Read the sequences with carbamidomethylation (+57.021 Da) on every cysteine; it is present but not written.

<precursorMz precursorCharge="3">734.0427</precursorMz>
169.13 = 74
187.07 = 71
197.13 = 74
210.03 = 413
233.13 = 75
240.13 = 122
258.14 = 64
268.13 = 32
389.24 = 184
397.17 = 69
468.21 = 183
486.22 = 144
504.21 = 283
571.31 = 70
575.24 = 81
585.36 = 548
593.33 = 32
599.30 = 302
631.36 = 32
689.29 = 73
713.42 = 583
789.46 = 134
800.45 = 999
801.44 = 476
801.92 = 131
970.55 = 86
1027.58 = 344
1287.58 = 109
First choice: EGVEALPYGGEAGGLSGAPVLEK 90%
PTMs: none
Molecular formula: C97H154N24O34
Monoisotopic mass: 2199.1059 Da
Explained intensity: 74%
Bond coverage: 10 of 22
From protein: Dihydroorotate dehydrogenase (quinone) (pyrD, Q88L40)
Residues: 251-273
Observed mass: 2199.106 Da
Order not shown by the fragments: E1-G2, V3-A5, P7-A12, G17-A18, P19-V20, L21-K23
Fragment assignments:
169.13 → int(PV-CO)
187.07 → b2
197.13 → int(PV)
258.14 → a3
268.13 → b3-H2O
389.24 → y3
397.17 → b4-H2O
468.21 → b5-H2O
486.22 → b5
504.21 → int(PYGGE)
571.31 → a6
575.24 → int(PYGGEA)
585.36 → y5
599.30 → b6
713.42 → y7
800.45 → y8
970.55 → y10
1027.58 → y11
1287.58 → b14

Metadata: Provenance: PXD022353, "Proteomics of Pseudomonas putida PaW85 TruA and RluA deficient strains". Material from Pseudomonas putida KT2440 was analysed. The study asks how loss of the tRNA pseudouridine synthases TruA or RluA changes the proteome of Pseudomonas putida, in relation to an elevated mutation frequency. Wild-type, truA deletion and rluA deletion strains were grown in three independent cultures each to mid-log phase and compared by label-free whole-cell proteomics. The sample: strain: PaW85 (KT2440 isogenic); material: whole cells; genotype: wild type; medium: M9 glucose + casamino acids; time: mid-log phase. Proteins were proteolysed with trypsin. Data were collected on LTQ Orbitrap XL.